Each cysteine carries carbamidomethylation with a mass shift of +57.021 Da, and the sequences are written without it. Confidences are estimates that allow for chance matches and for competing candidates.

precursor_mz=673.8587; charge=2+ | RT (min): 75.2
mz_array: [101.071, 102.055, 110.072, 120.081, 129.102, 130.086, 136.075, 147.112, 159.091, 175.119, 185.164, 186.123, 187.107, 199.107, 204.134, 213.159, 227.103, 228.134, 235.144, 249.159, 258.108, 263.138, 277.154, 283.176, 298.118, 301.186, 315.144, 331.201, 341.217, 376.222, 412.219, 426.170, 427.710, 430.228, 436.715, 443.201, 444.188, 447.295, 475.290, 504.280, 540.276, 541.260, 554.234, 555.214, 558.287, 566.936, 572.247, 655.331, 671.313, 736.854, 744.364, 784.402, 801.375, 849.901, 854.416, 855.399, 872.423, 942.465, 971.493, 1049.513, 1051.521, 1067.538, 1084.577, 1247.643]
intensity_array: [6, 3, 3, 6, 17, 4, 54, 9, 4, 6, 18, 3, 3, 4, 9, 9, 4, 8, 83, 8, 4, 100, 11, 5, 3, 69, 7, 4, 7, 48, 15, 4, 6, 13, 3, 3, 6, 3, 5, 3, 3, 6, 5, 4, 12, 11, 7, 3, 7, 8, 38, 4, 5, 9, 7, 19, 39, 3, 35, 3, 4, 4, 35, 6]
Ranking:
1. VYLVQWQEPGK | very strong, 99%
Modified residues: none | Chemical formula: C64H95N15O17 | Monoisotopic mass: 1345.7030 Da | Precursor mass error: -0.1 ppm | Explained intensity: 89% | Protein match: soluble epoxide hydrolase (AXG93_146s1290, A0A176W9H0) | Protein's organism: Marchantia polymorpha
Assigned peaks: 263.138 = b2 | 235.144 = a2 | 301.186 = y3 | 136.075 = imm(Y) | 376.222 = b3 | 872.423 = y7 | 744.364 = y6 | 1084.577 = y9 | 971.493 = y8 | 855.399 = y7-NH3 | 185.164 = LV-CO internal | 129.102 = y1-H2O | 412.219 = y4-H2O | 430.228 = y4 | 558.287 = y5 | 277.154 = YL internal | 213.159 = LV internal | 147.112 = y1 | 204.134 = y2 | 249.159 = YL-CO internal | 228.134 = VQ internal | 572.247 = QWQE internal | 341.217 = LVQ internal | 315.144 = QW internal | 854.416 = y7-H2O | 541.260 = y5-NH3 | 444.188 = WQE internal | 101.071 = imm(Q) | 1247.643 = y10 | 427.710 = y7-H2O^2 | 475.290 = b4 | 283.176 = y3-H2O | 258.108 = QE internal | 130.086 = y1-NH3 | 227.103 = EP internal | 199.107 = EP-CO internal | 159.091 = imm(W) | 187.107 = y2-NH3 | 436.715 = y7^2 | 447.295 = a4 | 102.055 = imm(E) | 443.201 = QWQ internal | 186.123 = y2-H2O | 540.276 = y5-H2O | 504.280 = YLVQ internal

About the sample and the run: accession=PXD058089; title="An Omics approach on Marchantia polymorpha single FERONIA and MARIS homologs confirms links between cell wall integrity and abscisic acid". Biological source: Marchantia polymorpha. Recorded for this sample: run type: fraction series; material: thallus with rhizoids; pooled conditions: Tak-1, Tak-2, Mpfer-1, Mpmri-1; extract: strong cation exchange fractionation; fraction: SCX fraction 8. The proteins were cleaved with trypsin. Instrument: Q Exactive Plus, HCD.